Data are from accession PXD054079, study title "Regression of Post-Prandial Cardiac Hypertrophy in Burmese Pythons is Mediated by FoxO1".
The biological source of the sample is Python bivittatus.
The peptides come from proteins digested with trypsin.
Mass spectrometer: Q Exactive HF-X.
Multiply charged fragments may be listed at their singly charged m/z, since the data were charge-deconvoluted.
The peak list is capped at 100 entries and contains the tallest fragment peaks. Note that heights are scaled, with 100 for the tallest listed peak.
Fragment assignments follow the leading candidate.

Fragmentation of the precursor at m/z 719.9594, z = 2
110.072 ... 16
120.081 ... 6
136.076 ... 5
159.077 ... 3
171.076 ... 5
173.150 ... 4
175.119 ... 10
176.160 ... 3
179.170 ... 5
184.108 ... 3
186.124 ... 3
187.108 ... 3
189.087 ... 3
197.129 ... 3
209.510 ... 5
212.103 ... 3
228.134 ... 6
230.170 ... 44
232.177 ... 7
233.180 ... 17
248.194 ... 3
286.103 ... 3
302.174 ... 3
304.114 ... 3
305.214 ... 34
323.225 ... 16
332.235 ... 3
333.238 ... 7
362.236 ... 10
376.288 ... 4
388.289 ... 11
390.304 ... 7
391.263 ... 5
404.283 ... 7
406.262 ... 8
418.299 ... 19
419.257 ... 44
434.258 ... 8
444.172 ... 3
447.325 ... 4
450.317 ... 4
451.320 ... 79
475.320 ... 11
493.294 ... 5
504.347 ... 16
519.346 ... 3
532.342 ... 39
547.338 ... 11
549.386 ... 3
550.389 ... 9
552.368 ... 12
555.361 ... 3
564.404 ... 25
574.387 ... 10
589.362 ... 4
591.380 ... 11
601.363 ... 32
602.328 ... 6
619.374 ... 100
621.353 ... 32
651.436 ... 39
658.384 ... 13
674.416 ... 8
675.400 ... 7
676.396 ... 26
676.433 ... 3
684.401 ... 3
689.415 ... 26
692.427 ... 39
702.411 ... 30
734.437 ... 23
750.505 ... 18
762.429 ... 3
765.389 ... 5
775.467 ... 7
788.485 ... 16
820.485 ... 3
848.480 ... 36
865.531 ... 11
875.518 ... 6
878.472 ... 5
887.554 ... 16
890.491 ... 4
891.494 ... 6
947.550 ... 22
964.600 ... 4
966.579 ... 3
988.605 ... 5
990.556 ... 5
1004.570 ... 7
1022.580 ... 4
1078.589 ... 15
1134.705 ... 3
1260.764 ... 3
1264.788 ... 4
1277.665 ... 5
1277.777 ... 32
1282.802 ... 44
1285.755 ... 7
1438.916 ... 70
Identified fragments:
mz,ion
305.21,tag ion
362.24,b1
447.33,a2
451.32,y1
475.32,b2
552.37,y2
574.39,b3
651.44,y3
689.42,b4
750.51,y4
788.49,b5
865.53,y5
887.55,b6
964.60,y6
988.61,b7
1438.92,precursor
Assignment: (tmtpro)-GIVDVVTK(tmtpro)
Conf.: secure, 99%
Modified residues: a TMTpro tag on the N-terminus and a TMTpro tag on K8
Monoisotopic mass: 1437.9052 Da
Mass error: -0.7 ppm
Intensity explained: 27%
Backbone bonds with an ion: 7 of 7
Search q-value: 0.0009
Organism: Python bivittatus
Measured neutral mass: 1437.904 Da
Order not fixed by the main ion series: none